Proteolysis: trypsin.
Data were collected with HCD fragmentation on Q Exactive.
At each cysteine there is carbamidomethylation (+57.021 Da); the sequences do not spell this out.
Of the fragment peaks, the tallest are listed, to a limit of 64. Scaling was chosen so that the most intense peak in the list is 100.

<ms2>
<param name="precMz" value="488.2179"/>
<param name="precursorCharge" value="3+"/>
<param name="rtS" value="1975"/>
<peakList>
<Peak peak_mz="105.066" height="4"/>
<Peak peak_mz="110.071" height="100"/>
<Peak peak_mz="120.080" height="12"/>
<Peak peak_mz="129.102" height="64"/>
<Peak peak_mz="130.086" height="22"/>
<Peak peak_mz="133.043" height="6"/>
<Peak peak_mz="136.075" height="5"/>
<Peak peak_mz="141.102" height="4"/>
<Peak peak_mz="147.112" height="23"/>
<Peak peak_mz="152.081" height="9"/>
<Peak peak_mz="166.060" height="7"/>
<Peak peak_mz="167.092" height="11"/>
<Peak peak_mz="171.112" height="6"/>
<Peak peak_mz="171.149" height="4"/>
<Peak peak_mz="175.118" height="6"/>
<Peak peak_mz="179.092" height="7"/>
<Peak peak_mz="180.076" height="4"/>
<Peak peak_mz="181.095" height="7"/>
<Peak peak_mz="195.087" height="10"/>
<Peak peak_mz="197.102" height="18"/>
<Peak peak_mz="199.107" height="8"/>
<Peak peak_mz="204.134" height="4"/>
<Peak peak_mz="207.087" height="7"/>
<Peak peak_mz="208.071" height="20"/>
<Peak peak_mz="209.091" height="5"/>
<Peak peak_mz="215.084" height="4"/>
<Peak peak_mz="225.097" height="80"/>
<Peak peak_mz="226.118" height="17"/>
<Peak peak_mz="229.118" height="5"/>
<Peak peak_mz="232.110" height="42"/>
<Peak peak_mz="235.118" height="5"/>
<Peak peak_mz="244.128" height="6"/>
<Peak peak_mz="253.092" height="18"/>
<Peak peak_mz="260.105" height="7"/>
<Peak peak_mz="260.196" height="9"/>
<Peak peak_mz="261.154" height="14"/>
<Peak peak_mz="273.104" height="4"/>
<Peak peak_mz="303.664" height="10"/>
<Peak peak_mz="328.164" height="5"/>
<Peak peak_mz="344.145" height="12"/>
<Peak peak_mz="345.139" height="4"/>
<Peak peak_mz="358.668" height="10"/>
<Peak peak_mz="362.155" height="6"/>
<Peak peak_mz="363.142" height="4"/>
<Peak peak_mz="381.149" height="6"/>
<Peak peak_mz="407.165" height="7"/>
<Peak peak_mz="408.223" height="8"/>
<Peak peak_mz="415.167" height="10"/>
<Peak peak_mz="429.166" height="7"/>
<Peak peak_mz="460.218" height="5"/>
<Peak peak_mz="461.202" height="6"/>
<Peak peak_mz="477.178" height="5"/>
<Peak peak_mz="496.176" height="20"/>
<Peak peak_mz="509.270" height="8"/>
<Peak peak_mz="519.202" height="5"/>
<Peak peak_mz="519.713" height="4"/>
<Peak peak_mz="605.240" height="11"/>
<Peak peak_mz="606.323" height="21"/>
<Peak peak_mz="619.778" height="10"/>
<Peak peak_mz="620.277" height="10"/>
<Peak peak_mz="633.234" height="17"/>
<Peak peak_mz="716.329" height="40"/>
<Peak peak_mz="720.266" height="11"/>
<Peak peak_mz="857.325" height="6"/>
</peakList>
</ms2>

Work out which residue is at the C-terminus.
K (lysine).

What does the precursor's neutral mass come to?
1461.632 Da [(m/z − 1.00728) × 3].

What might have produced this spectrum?
SHHDQDHPTFNK
Conf.: 0.99

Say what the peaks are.
- 110.071: immonium H
- 120.080: immonium F
- 129.102: y1-H2O
- 130.086: y1-NH3
- 147.112: y1
- 171.112: int PT-CO
- 181.095: int PT-H2O
- 197.102: a2
- 199.107: int PT
- 207.087: b2-H2O
- 225.097: b2
- 235.118: int HP
- 244.128: y2-NH3
- 253.092: int HD
- 261.154: y2
- 303.664: y5^2
- 344.145: b3-H2O
- 362.155: b3
- 381.149: int HDQ
- 408.223: y3
- 429.166: b7^2
- 460.218: int PTFN
- 477.178: b4
- 496.176: int HDQD
- 509.270: y4
- 605.240: b5
- 606.323: y5
- 619.778: y10^2
- 620.277: y10^2 M+1
- 720.266: b6
- 857.325: b7

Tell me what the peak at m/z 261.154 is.
m/z 261.154 is y2: the last 2 residues (NK), charge 1+.

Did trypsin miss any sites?
Missed cleavages: none.